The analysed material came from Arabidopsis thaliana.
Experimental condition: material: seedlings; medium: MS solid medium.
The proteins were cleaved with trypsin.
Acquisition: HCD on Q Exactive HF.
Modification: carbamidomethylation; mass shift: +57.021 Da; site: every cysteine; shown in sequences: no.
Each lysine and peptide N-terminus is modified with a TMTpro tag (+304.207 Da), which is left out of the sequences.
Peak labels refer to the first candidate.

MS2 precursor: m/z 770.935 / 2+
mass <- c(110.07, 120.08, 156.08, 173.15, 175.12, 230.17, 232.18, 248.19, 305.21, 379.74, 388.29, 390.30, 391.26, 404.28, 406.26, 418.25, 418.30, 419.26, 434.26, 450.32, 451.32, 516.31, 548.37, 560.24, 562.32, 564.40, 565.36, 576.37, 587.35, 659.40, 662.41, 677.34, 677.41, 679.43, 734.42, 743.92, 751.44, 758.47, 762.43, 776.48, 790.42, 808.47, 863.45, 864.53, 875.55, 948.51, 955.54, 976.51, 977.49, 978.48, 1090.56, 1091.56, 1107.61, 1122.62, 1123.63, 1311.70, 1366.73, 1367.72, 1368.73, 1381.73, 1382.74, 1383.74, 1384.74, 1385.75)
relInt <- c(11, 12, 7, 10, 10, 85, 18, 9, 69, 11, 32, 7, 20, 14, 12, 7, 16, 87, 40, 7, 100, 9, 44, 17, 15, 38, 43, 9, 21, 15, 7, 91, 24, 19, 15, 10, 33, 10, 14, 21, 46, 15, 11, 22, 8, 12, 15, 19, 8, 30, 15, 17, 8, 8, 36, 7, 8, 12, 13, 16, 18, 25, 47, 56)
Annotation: 451.32 y1 +K, 565.36 y2 +N, 751.44 y3 +W, 864.53 y4 +L, 1107.61 y6 +QD, 434.26 b1 +E, 562.32 b2 +Q, 677.34 b3 +D, 790.42 b4 +L, 976.51 b5 +W, 1090.56 b6 +N, 734.42 y3-NH3, 406.26 a1, 762.43 a4, 948.51 a5, 305.21 intact tag, 1091.56 b6 isotope
Possible sequences:
#1 EQDLWNK, 99%
PTMs: only the fixed ones; Calculated monoisotopic mass: 1539.8542 Da; Matched intensity: 38%; Cleavages seen: 6 of 6; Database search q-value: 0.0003; Neutral mass: 1539.855 Da